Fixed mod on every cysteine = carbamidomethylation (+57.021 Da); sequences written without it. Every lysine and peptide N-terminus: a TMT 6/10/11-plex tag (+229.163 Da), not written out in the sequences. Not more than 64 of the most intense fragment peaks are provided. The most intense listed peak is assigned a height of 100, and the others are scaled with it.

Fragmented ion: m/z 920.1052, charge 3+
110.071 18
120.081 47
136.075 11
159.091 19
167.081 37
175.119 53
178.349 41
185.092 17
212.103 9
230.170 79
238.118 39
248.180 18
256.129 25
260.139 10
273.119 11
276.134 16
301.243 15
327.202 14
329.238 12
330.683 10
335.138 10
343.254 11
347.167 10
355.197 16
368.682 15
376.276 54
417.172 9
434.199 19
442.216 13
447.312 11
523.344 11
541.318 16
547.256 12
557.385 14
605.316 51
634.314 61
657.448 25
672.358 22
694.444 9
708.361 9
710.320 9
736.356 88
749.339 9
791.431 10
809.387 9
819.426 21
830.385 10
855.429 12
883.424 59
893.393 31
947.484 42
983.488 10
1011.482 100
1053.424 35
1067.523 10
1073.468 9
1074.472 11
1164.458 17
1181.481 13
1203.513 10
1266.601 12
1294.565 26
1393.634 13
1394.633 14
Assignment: VM(ox)EMFQPSAVVLQCGSDSLSGDR
Match confidence: confident
Modified residues: oxidation on M2
Precursor mass error: -1.3 ppm
Matched intensity: 72%
Bonds covered: 16 of 22
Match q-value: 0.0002
Neutral mass: 2757.294 Da
What each peak is:
175.119 y1
347.167 y3
434.199 y4
634.314 y6
749.339 y7
893.393 y9
1053.424 y10
1181.481 y11
1294.565 y12
1393.634 y13
329.238 b1
605.316 b3
736.356 b4
883.424 b5
1011.482 b6
1266.601 b9
273.119 y2-17
417.172 y4-17
1164.458 y11-17
541.318 b3-64
672.358 b4-64
819.426 b5-64
947.484 b6-64
301.243 a1
708.361 a4
855.429 a5
983.488 a6
167.081 PS-18 internal
185.092 PS internal
238.118 PSA-18 internal
256.129 PSA internal
276.134 FQ internal
355.197 PSAV internal
120.081 Imm-F
230.170 cleaved tag
1394.633 y13 isotope

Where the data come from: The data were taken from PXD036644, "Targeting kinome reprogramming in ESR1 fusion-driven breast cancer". Organisms in this study: Homo sapiens and Mus musculus. The sample: material: patient-derived xenograft tumor; clinical group: ER-positive breast cancer; fraction: 05. Enzyme: trypsin. How were the spectra acquired? On LTQ Orbitrap, using HCD.